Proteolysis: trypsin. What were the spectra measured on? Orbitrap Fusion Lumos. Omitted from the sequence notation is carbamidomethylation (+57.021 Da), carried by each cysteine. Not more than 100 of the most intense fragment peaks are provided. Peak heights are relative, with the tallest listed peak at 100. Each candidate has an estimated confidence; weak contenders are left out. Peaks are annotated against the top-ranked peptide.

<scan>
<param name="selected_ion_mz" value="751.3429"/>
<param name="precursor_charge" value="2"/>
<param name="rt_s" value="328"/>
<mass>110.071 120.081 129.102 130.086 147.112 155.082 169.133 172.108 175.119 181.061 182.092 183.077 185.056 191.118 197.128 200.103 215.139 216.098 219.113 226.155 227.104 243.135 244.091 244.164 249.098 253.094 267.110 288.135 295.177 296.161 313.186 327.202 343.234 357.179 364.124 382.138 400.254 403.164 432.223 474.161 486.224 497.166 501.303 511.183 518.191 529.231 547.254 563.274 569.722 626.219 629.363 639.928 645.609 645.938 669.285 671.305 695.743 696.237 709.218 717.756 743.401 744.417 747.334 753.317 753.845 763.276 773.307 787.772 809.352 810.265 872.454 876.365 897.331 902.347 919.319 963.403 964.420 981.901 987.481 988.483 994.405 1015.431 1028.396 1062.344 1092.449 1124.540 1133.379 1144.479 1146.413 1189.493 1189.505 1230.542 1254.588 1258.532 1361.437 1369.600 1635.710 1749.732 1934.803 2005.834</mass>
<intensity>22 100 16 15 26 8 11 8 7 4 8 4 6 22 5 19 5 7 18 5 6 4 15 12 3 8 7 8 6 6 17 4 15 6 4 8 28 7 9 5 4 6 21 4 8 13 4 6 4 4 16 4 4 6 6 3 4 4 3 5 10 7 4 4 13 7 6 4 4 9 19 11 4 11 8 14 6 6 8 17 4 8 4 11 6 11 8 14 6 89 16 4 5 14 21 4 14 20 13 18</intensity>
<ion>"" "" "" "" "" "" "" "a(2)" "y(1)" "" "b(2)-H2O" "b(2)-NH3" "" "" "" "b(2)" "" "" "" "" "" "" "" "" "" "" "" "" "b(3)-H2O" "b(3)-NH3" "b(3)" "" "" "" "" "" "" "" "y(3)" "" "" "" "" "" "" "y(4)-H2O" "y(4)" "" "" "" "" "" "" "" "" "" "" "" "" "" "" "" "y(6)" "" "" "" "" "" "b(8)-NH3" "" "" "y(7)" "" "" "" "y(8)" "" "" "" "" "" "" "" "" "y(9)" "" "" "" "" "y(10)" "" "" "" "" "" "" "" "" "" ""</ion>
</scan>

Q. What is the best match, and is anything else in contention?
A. QAIPESEAEDQER
Reliability: almost certain, 99%